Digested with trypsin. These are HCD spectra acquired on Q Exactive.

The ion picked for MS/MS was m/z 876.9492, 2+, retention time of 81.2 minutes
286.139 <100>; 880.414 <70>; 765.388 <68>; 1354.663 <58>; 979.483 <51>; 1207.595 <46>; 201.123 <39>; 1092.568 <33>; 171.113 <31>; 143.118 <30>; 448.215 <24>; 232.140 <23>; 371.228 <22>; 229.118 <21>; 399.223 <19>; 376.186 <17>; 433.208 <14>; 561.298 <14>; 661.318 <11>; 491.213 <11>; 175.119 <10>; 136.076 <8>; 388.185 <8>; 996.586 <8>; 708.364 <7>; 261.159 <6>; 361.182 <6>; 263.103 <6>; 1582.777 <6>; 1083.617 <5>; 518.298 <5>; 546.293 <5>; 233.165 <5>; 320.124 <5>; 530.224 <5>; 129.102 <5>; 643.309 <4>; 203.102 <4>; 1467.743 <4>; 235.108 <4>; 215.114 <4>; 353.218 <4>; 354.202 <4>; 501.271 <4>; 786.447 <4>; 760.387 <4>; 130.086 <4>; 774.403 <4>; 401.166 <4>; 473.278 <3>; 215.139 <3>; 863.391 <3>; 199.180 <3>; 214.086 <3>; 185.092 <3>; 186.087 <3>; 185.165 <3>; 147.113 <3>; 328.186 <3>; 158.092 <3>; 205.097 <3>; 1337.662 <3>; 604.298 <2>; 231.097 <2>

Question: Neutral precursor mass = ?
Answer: It comes to 1751.884 Da, via (m/z − 1.00728) × 2.

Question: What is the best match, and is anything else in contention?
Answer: GIDIFDLVDGFISEGR
Estimated confidence: confident, 99%

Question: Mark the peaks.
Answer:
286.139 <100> [b3]; 880.414 <70> [y8]; 765.388 <68> [y7]; 1354.663 <58> [y12]; 979.483 <51> [y9]; 1207.595 <46> [y11]; 201.123 <39> [IS internal]; 1092.568 <33> [y10]; 171.113 <31> [b2]; 143.118 <30> [a2]; 448.215 <24> [y4]; 232.140 <23> [y2]; 371.228 <22> [a4]; 229.118 <21> [ID internal]; 399.223 <19> [b4]; 376.186 <17> [DIF internal]; 433.208 <14> [DGFI internal]; 561.298 <14> [y5]; 661.318 <11> [b6]; 491.213 <11> [DIFD internal]; 175.119 <10> [y1]; 136.076 <8> [?]; 388.185 <8> [?]; 996.586 <8> [?]; 708.364 <7> [y6]; 261.159 <6> [IF internal]; 361.182 <6> [y3]; 263.103 <6> [FD internal]; 1582.777 <6> [y14]; 1083.617 <5> [?]; 518.298 <5> [a5]; 546.293 <5> [b5]; 233.165 <5> [IF-28 internal]; 320.124 <5> [DGF internal]; 530.224 <5> [?]; 129.102 <5> [?]; 643.309 <4> [b6-18]; 203.102 <4> [?]; 1467.743 <4> [y13]; 235.108 <4> [FD-28 internal]; 215.114 <4> [y2-17]; 353.218 <4> [?]; 354.202 <4> [?]; 501.271 <4> [?]; 786.447 <4> [?]; 760.387 <4> [?]; 130.086 <4> [?]; 774.403 <4> [b7]; 401.166 <4> [?]; 473.278 <3> [?]; 215.139 <3> [?]; 863.391 <3> [y8-17]; 199.180 <3> [?]; 214.086 <3> [?]; 185.092 <3> [?]; 186.087 <3> [?]; 185.165 <3> [?]; 147.113 <3> [?]; 328.186 <3> [DLV internal]; 158.092 <3> [y1-17]; 205.097 <3> [GF internal]; 1337.662 <3> [?]; 604.298 <2> [y11^2+]; 231.097 <2> [?]

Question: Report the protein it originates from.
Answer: Citrate synthase (Cthe_3027, A3DJU4, Acetivibrio thermocellus), residues 80 to 95.

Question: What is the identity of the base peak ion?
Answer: m/z 286.139 is due to b3, that is, the first 3 residues (GID), charge 1+.

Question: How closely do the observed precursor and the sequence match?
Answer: The error is +6.2 ppm, given a calculated m/z of 876.9438.